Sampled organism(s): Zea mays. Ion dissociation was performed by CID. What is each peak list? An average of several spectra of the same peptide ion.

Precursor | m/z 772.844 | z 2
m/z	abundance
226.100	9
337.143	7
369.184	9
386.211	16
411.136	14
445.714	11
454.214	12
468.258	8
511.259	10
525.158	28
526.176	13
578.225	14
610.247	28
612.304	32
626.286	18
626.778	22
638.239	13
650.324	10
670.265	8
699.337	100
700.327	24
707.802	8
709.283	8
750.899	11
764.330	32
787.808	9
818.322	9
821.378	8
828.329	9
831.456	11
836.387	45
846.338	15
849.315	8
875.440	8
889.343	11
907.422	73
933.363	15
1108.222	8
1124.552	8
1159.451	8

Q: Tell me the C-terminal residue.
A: Arginine (R).

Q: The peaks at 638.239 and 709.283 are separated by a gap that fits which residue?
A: They sit 71.044 apart, and that matches alanine (A) (residue mass 71.037).

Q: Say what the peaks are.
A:
y3 +NPR	386.211
y5 +PE	612.304
y6 +S	699.337
y7 +H	836.387
y8 +A	907.422
y8 2+	454.214
b4	525.158
b5 +I	638.239
b6 +A	709.283
b7 +H	846.338
b8 +S	933.363
b10 +PE	1159.451
y3-NH3	369.184
y8-NH3 2+	445.714
b7-H2O	828.329
a5	610.247
prec-NH3 2+	764.330

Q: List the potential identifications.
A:
1. MYDDIAHSPENPR - 99%